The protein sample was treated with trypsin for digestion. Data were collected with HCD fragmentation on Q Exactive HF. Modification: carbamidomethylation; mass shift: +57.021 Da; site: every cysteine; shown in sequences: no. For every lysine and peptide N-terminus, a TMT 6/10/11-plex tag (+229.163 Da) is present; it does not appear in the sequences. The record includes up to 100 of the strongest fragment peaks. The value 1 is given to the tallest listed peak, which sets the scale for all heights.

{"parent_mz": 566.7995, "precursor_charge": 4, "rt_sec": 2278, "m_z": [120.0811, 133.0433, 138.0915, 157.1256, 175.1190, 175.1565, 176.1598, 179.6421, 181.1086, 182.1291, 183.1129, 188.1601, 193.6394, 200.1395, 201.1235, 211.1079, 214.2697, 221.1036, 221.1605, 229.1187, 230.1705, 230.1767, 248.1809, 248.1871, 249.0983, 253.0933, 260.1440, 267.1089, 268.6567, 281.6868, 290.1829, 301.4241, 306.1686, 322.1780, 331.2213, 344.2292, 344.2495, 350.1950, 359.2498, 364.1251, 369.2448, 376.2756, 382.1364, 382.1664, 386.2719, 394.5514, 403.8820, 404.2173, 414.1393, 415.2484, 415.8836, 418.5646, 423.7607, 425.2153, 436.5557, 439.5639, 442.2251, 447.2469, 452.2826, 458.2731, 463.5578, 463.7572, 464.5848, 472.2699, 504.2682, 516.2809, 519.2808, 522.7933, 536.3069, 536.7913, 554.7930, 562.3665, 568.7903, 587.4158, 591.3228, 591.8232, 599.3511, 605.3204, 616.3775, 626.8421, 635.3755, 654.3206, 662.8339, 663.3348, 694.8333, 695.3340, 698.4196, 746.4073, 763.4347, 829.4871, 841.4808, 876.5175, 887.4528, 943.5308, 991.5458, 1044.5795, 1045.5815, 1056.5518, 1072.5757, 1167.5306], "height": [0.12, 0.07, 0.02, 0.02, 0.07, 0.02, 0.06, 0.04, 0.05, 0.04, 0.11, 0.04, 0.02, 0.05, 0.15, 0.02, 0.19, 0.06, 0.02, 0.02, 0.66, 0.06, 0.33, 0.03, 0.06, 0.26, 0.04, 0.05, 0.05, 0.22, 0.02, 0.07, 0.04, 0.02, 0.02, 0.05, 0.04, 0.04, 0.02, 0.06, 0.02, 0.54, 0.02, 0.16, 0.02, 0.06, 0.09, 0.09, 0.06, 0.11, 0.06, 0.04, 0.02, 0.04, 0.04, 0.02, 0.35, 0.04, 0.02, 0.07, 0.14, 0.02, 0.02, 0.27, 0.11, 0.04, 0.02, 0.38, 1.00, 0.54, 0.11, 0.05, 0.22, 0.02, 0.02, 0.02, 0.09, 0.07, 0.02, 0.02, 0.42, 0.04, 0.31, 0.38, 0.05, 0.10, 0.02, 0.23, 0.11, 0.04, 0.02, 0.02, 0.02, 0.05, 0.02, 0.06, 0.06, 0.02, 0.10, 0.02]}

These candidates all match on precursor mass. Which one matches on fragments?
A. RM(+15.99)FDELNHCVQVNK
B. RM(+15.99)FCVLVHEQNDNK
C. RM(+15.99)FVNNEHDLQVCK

C: RM(+15.99)FVNNEHDLQVCK. Match counts for b and y ions: 3 for A, 3 for B and 15 for C.

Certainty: 99%
Explained peaks: 376.2756: y1, 536.3069: y2, 268.6567: y2++, 635.3755: y3, 763.4347: y4, 876.5175: y5, 991.5458: y6, 386.2719: b1, 193.6394: b1++, 447.2469: b5++, 504.2682: b6++, 568.7903: b7++, 425.2153: b8+++, 694.8333: b9++, 463.5578: b9+++, 359.2498: y1-NH3, 519.2808: y2-NH3, 260.1440: y2-NH3++, 746.4073: y4-NH3, 516.2809: b2-NH3, 616.3775: b3-CH4SO, 829.4871: b5-CH4SO, 943.5308: b6-CH4SO, 1072.5757: b7-CH4SO, 364.1251: EHD-H2O internal, 382.1364: EHD internal, 120.0811: imm F, 133.0433: imm C(cam), 230.1705: tag ion